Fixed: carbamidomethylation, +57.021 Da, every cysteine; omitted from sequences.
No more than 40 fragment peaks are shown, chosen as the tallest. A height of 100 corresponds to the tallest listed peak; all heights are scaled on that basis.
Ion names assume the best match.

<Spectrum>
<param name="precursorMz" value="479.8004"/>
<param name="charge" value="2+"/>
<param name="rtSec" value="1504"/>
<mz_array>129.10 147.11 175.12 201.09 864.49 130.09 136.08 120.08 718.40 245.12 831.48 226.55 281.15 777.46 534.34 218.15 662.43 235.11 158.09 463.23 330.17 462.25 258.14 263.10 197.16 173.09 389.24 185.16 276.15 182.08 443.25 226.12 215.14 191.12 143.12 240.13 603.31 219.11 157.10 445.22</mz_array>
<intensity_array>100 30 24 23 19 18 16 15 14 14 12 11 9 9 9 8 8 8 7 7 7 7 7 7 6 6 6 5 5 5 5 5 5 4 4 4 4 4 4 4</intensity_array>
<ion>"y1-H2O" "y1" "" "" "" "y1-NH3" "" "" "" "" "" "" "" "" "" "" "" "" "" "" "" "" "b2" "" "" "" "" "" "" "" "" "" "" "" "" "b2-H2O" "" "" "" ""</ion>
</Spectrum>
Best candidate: KEILSQIK, probability 45%

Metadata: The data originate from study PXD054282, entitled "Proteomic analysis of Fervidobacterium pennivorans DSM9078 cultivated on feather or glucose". The sample was taken from Fervidobacterium pennivorans DSM 9078. Proteins were digested with trypsin. Data acquired on Orbitrap Exploris 480.